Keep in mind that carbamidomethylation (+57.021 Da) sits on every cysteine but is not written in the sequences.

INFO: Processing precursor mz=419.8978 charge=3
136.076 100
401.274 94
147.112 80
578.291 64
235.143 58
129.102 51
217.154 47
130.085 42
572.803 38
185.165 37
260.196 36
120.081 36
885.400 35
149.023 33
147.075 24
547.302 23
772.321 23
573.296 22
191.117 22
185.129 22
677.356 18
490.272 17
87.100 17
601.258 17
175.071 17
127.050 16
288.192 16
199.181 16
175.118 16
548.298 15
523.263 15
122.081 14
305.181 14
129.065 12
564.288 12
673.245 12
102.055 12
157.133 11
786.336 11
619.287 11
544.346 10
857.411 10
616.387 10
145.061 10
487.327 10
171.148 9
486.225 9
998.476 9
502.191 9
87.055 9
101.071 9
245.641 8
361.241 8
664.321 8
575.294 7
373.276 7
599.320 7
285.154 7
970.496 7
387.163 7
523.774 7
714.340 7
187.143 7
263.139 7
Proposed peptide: LVRDDDGNLIK
P(correct): 0.99
Mods: none
Theoretical neutral mass: 1256.6725 Da
Bonds covered: 8 of 10
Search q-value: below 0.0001
Protein: DNA-binding protein RAP1 (RAP1, P11938)
Protein positions: 427-437
Neutral mass: 1256.672 Da
Stretches of unproven order: R3-D5
Labelled peaks:
ion	m/z
y1	147.11
y1-18	129.10
y1-17	130.09
y10^2	572.80
a2	185.17
y2	260.20
b8	885.40
y9^2	523.26
y10-17^2	564.29
y5	544.35
a8	857.41
y4	487.33
b9	998.48
internal RDDD	502.19
immonium N	87.06
y3	373.28
b5	599.32
internal GNL	285.15
a9	970.50
internal RDD	387.16
b6	714.34
y3^2	187.14

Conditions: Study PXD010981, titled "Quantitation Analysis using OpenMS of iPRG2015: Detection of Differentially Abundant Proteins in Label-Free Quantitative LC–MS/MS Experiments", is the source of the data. Species of origin: Saccharomyces cerevisiae. Yeast tryptic digest (200 ng) spiked with six protein digests; reduced, iodoacetamide-alkylated, trypsin digested; 110 min C18 nanoLC gradient on Easy-nLC 1000; Q Exactive DDA top-10 HCD, profile mode. Recorded for this sample: strain: S288c (ATCC 204508); material: tryptic digest of whole cells with spiked-in protein digests; spike-in mixture: sample 1. Peptides were produced with trypsin as the protease. Measured on Q Exactive (HCD).